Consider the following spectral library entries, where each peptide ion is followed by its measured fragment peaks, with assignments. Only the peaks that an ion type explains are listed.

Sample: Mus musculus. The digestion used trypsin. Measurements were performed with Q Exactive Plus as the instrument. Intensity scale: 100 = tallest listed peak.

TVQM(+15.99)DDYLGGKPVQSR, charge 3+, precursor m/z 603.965
136.075	15	imm. Y
173.128	100	a2+
175.118	13	y1+
186.123	7	internal GK
201.123	16	b2+
262.149	4	y2+
293.668	7	y5++
378.094	6	internal M(+15.99)DD
390.207	7	y3+
394.122	5	internal DDY
414.737	12	y8++
471.280	8	y9++
489.275	5	y4+
552.809	9	y10++
586.329	92	y5+
610.323	6	y11++
667.836	12	y12++
709.359	8	y13-CH4SO++
714.423	5	y6+
741.354	8	y13++
771.443	10	y7+
796.378	13	y14-H2O++
796.872	14	y14-NH3++
828.467	57	y8+
941.551	21	y9+
1104.619	8	y10+
1219.642	4	y11+
1334.669	5	y12+
How sure: 99%